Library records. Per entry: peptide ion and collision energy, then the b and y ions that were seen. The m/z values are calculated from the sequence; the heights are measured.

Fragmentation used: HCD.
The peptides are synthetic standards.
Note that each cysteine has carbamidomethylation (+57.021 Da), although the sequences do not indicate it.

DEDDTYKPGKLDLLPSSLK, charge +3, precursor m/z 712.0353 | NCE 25
147.113 24 y1
245.077 84 b2
260.197 6 y2
266.160 2 y5^2
347.229 3 y3
360.104 29 b3
475.131 24 b4
493.300 3 y9^2
531.314 77 y5
557.348 4 y10^2
575.257 3 b10^2
576.178 25 b5
585.858 3 y11^2
631.799 20 b11^2
634.385 67 y12^2
644.398 29 y6
689.312 31 b12^2
698.432 30 y13^2
739.242 14 b6
745.854 8 b13^2
757.482 24 y7
779.964 31 y14^2
802.396 9 b14^2
830.488 33 y15^2
872.509 39 y8
888.001 32 y16^2
945.515 100 y17^2
985.593 19 y9
994.497 5 b18^2
1149.506 5 b10
1267.762 11 y12

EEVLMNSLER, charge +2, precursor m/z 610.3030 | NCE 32
175.119 13 y1
259.092 60 b2
304.162 6 y2
309.664 1 y5^2
358.161 21 b3
375.184 2 y6^2
417.246 5 y3
431.726 2 y7^2
471.245 3 b4
481.260 1 y8^2
504.278 18 y4
602.285 2 b5
618.321 68 y5
716.328 1 b6
749.361 100 y6
862.445 72 y7
961.514 30 y8
1090.556 1 y9

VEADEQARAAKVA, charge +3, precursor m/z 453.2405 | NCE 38
159.113 7 y3^2
189.123 95 y2
229.118 100 b2
317.218 21 y3
343.719 9 y7^2
388.255 6 y4
407.748 9 y8^2
472.270 20 y9^2
529.783 21 y10^2
565.302 23 y11^2
585.299 25 b11^2
615.394 22 y6
629.823 9 y12^2
686.431 41 y7
943.532 31 y9
1058.559 32 y10

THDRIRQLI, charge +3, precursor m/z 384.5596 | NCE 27
132.102 28 y1
239.114 17 b2
390.217 11 b6^2
399.769 19 y6^2
454.246 19 b7^2
457.283 94 y7^2
510.789 15 b8^2
525.812 100 y8^2
642.430 7 y5

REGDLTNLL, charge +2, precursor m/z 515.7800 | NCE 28
132.102 9 y1
245.186 10 y2
286.145 1 b5^2
286.151 1 b2
336.669 5 b6^2
343.172 1 b3
359.229 1 y3
393.691 2 b7^2
450.233 8 b8^2
458.199 8 b4
460.277 1 y4
571.283 19 b5
672.331 13 b6
786.374 100 b7
899.458 19 b8

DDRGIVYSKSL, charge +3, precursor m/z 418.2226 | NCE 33
132.102 13 y1
194.085 1 b3^2
217.634 1 y4^2
219.134 6 y2
222.596 1 b4^2
231.061 1 b2
279.138 1 b5^2
299.166 7 y5^2
347.229 23 y3
348.700 1 y6^2
387.162 9 b3
434.261 36 y4
444.184 36 b4
557.268 100 b5
597.324 30 y5
656.336 22 b6
696.393 3 y6
819.400 1 b7

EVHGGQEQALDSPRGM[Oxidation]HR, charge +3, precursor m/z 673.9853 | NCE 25
175.119 4 y1
366.177 23 b3
423.199 5 b4
428.714 22 y7^2
642.317 11 y11^2
770.868 5 y13^2
799.379 22 y14^2
827.889 100 y15^2
896.419 16 y16^2
1164.528 5 b11

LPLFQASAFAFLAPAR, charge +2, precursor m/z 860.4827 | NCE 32
175.119 8 y1
211.144 80 b2
324.228 28 b3
343.209 30 y3
414.246 23 y4
471.297 16 b4
527.330 12 y5
599.355 12 b5
670.392 6 b6
674.398 19 y6
745.436 22 y7
757.424 2 b7
803.941 17 y15^2
828.461 3 b8
892.504 38 y8
963.541 32 y9
975.530 1 b9
1046.567 3 b10
1050.573 84 y10
1121.610 100 y11
1193.635 3 b11
1249.669 75 y12
1396.737 59 y13
1509.821 26 y14
1606.874 2 y15

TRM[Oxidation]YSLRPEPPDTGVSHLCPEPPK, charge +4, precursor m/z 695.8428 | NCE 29
147.113 17 y1
244.166 33 y2
341.218 100 y3
489.247 7 y8^2
532.763 14 y9^2
567.314 10 y5
575.787 12 b9^2
587.282 5 y16^3
624.314 8 b10^2
647.648 15 b17^3
661.332 9 y12^2
671.667 4 y18^3
685.342 14 b18^3
727.344 21 y6
730.354 25 b12^2
738.372 6 y20^3
738.686 40 b19^3
780.877 6 b13^2
792.727 22 y21^3
809.388 20 b14^2
814.051 53 b21^3
815.898 9 y15^2
840.428 16 y7
846.402 11 b22^3
858.922 16 b15^2
880.420 19 y16^2
902.438 28 b16^2
970.968 6 b17^2
977.487 11 y8
1027.510 7 b18^2
1107.525 4 b19^2

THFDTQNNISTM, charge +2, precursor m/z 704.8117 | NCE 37
150.058 73 y1
239.114 100 b2
251.106 53 y2
386.182 36 b3
501.209 37 b4
602.257 26 b5
730.315 27 b6
844.358 41 b7
958.401 61 b8

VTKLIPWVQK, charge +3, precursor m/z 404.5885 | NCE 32
138.089 1 y2^2
147.113 28 y1
187.624 1 y3^2
201.123 13 b2
221.655 1 b4^2
275.171 51 y2
278.197 1 b5^2
329.190 58 y5^2
374.240 85 y3
442.302 63 b4
469.297 1 b8^2
506.321 3 y8^2
555.386 20 b5
556.845 1 y9^2
560.319 63 y4
652.439 4 b6
657.372 100 y5
770.456 11 y6
838.519 2 b7
883.540 10 y7

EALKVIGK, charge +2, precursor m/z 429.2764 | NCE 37
147.113 35 y1
201.087 25 b2
204.134 100 y2
272.694 4 y5^2
314.171 4 b3
317.218 55 y3
329.237 6 y6^2
364.755 5 y7^2
416.287 42 y4
442.266 3 b4
541.334 8 b5
544.382 31 y5
654.419 1 b6
657.466 12 y6
711.440 1 b7
728.503 3 y7